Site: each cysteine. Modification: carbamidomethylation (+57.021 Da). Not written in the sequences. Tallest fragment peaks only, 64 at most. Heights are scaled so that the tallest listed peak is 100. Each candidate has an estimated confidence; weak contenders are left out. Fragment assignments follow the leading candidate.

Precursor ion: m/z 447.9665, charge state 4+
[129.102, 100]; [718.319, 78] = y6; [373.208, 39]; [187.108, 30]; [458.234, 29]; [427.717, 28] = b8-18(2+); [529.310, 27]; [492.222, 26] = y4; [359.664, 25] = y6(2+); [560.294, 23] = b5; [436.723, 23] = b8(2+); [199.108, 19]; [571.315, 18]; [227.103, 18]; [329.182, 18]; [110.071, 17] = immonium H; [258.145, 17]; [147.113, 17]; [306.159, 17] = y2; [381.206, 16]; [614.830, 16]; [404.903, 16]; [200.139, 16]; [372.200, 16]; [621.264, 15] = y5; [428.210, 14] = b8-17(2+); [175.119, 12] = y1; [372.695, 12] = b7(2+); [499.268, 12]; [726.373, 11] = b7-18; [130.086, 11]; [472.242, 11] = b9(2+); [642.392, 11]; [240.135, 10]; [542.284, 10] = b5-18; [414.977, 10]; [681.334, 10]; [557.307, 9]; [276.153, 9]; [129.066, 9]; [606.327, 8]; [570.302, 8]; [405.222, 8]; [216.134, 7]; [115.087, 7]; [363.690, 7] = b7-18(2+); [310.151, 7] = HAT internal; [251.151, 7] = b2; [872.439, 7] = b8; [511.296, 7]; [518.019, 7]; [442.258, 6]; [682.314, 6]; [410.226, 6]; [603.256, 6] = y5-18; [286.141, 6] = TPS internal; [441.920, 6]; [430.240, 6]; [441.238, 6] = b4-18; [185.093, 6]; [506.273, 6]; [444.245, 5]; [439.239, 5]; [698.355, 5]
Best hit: IHHATPSQAQPEGEMR - 0.99
Modified residues: none | Calculated monoisotopic mass: 1787.8373 Da | Mass error: -0.2 ppm | Bonds covered: 10 of 15 | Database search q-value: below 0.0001 | Organism: Mus musculus | Order not fixed by the main ion series: I1-H2, H3-T5, P6-S7, G13-E14

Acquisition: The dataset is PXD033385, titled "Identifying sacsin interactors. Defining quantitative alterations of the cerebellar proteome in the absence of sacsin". Organisms in this study: Homo sapiens and Mus musculus. Sample conditions: strain: C57BL/6; material: cerebellum; genotype: wild type; extract: whole tissue lysate (8 M urea); method: Orbitrap Exploris 480. Digestion protease: trypsin. Ions fragmented via HCD.